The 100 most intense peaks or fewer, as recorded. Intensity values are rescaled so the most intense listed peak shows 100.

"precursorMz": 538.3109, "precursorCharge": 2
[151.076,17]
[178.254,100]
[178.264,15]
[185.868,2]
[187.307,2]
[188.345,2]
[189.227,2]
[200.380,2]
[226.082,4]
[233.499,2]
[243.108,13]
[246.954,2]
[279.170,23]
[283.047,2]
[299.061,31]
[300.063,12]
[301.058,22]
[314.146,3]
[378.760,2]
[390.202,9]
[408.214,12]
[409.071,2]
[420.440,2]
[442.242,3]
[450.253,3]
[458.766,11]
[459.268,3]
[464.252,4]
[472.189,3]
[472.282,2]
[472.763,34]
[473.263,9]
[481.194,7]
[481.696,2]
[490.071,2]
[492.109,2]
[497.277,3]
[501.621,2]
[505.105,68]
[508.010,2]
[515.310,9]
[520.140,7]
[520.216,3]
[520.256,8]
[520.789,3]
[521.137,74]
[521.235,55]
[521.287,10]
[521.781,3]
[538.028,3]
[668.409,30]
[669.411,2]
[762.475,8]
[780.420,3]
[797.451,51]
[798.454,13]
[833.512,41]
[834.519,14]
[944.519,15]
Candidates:
  NQAKLIEFL, probability 99%
PTMs: none; Calculated mass: 1074.6073 Da; Precursor mass error: -0.1 ppm; Observed mass: 1074.607 Da
Annotated peaks:
- 226.082: b2-17
- 243.108: b2
- 279.170: y2
- 314.146: b3
- 390.202: y3-18
- 408.214: y3
- 442.242: b4
- 464.252: b8-17^2
- 472.282: y8-18^2
- 472.763: b8^2
- 473.263: b8^2 M+1
- 668.409: b6
- 669.411: b6 M+1
- 762.475: y6
- 780.420: b7-17
- 797.451: b7
- 798.454: b7 M+1
- 833.512: y7
- 834.519: y7 M+1
- 944.519: b8

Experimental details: Sample organism: Homo sapiens. Conditions of this sample: material: brain tumor tissue; clinical group: medulloblastoma; extract: HLA class I immunoprecipitation (W6/32). Sample preparation did not include digestion with a protease. Instrument = Orbitrap Fusion Lumos; fragmentation = CID.